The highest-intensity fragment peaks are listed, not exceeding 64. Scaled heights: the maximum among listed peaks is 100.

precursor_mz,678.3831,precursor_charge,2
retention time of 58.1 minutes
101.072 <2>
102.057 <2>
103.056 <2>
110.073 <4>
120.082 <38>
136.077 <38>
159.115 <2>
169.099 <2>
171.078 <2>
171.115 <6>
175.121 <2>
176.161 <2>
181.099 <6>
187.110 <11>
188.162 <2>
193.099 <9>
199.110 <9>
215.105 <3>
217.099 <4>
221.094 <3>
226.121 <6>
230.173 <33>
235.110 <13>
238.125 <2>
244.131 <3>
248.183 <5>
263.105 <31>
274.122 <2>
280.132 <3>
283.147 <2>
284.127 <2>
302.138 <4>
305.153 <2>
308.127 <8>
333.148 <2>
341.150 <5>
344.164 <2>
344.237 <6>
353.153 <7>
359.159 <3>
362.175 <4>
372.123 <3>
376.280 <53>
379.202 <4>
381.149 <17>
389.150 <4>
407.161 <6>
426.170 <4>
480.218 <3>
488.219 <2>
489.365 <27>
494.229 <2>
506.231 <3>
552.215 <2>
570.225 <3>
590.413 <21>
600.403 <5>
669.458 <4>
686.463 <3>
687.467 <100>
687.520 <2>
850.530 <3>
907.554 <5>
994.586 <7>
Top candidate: FDVSGYPTIK(+229.16)
Confidence: 50%
Other possibilities: FDVSGYPTLK(+229.16), probability 50%
I/L variants: identical fragment masses.
Neutral mass: 1354.752 Da
Peak assignments for the leading candidate: 120.082 imm. F | 136.077 imm. Y | 159.115 internal-VS-CO | 169.099 internal-VS-H2O | 171.115 internal-PT-CO | 181.099 internal-PT-H2O | 187.110 internal-VS | 193.099 internal-GY-CO | 199.110 internal-PT | 215.105 internal-DV | 221.094 internal-GY | 226.121 internal-VSG-H2O | 230.173 tag ion | 235.110 a2 | 244.131 internal-VSG | 263.105 b2 | 284.127 internal-DVS-H2O | 302.138 internal-DVS | 308.127 internal-SGY | 344.164 b3-H2O | 359.159 internal-DVSG | 362.175 b3 | 376.280 y1 | 488.219 b5-H2O | 489.365 y2 | 506.231 b5 | 590.413 y3 | 669.458 y4-H2O | 687.467 y4 | 850.530 y5 | 907.554 y6 | 994.586 y7

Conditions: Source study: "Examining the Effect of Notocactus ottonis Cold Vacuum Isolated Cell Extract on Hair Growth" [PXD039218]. The sample: organism: Mus musculus; material: skin; treatment: vehicle (propylene glycol, ethanol, water); time: 1 week; fraction: 4. The proteins were cleaved with trypsin. The mass spectrometer used was Q Exactive, with HCD as the fragmentation method.